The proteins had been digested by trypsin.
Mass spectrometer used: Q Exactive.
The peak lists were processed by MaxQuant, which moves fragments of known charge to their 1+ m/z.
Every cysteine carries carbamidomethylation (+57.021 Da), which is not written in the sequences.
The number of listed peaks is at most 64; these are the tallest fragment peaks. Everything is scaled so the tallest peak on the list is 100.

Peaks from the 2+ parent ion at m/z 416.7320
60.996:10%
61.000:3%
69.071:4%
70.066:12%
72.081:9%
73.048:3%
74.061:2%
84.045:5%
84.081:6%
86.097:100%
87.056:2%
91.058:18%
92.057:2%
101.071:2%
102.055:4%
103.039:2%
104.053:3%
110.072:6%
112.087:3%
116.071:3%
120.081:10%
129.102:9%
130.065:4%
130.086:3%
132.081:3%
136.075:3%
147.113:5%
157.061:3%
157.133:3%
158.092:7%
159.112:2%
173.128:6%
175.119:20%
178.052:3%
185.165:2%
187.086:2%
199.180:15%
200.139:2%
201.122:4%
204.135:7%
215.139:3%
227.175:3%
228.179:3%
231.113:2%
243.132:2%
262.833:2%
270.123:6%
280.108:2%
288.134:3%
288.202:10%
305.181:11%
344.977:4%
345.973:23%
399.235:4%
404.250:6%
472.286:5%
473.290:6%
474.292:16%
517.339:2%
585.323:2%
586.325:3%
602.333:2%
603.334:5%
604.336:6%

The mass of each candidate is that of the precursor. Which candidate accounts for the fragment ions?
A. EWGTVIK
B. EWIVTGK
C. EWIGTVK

B fits best.

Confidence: very likely
Explained peaks: imm. V 72.08 | imm. T 74.06 | imm. E-18 84.05 | imm. K-17 84.08 | imm. L/I 86.10 | a1 102.06 | y1-18 129.10 | y1-17 130.09 | y1 147.11 | y2 204.14 | a2 288.13 | y3 305.18 | y4 404.25 | y5 517.34